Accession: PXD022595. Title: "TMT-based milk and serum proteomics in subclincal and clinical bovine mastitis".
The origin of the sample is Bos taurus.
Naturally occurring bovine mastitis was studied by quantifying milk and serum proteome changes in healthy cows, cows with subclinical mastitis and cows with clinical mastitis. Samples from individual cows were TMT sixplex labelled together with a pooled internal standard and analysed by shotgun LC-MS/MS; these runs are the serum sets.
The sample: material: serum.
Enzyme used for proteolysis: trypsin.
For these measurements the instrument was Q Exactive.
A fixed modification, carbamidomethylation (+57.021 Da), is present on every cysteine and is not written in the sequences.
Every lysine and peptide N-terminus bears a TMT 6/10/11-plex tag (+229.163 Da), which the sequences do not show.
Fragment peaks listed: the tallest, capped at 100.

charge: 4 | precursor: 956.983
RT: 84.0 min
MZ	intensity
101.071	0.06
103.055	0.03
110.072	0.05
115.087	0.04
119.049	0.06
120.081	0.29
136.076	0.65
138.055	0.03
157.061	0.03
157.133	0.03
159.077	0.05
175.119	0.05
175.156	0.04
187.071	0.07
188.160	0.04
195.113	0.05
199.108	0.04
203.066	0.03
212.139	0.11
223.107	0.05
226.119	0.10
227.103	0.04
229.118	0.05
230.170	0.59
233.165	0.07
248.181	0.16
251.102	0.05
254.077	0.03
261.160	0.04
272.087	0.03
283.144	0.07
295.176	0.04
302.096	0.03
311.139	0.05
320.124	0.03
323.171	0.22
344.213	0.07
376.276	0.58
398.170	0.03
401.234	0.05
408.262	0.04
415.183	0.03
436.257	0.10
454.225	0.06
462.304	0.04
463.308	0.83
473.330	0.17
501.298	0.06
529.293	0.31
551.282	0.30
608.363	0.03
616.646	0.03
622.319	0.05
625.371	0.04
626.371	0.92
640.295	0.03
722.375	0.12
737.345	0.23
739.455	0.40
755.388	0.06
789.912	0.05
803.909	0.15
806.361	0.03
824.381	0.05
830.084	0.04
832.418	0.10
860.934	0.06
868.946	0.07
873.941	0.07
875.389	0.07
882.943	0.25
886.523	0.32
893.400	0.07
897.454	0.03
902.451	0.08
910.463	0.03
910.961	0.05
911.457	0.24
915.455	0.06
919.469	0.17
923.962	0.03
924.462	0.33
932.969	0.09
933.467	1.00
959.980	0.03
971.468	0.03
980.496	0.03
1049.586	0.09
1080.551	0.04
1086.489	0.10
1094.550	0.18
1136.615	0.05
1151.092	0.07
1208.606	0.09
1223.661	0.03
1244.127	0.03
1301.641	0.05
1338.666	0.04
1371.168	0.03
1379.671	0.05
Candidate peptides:
* NGQPESEDKYGTTPPQLDADSSYFLYSK (prob. 99%)
Modifications: only the fixed ones
Molecular formula: C162[13C]12H261N36[15N]3O57
Share of listed intensity explained: 79%
Bonds covered: 23 of 27
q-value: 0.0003
Organism: Bos taurus
Stretches of unproven order: P4-E5, S6-E7, P14-Q16
Fragment assignments: {"immonium Q": 101.07, "immonium F": 120.08, "immonium Y": 136.08, "int(GT)": 159.08, "int(DA)": 187.07, "int(PP)": 195.11, "int(TP)": 199.11, "int(DS)": 203.07, "int(SY-28)": 223.11, "int(QP)": 226.12, "int(PE)": 227.10, "int(LD)": 229.12, "cleaved tag": 230.17, "int(FL-28)": 233.17, "int(SY)": 251.10, "int(FL)": 261.16, "int(YF-28)": 283.14, "int(DAD)": 302.10, "int(YF)": 311.14, "int(PPQ)": 323.17, "b1": 344.21, "y1": 376.28, "int(SYF)": 398.17, "b2": 401.23, "int(LDAD)": 415.18, "int(PPQL)": 436.26, "y2": 463.31, "a3": 501.30, "b3": 529.29, "int(PPQLD)": 551.28, "y3-18": 608.36, "int(PPQLDA)": 622.32, "y3": 626.37, "int(PQLDAD)": 640.30, "b9(2+)": 722.38, "y4": 739.46, "b5": 755.39, "b10(2+)": 803.91, "b11(2+)": 832.42, "b12-18(2+)": 873.94, "b12(2+)": 882.94, "y5": 886.52, "int(PESEDK)": 915.46, "b13-18(2+)": 924.46, "b13(2+)": 933.47, "b7": 971.47, "y15(2+)": 980.50, "y6": 1049.59, "b8": 1086.49, "b16(2+)": 1094.55, "y7": 1136.62, "b17(2+)": 1151.09, "b18(2+)": 1208.61, "y8": 1223.66, "b19(2+)": 1244.13, "b20(2+)": 1301.64, "y9": 1338.67, "b22-18(2+)": 1379.67}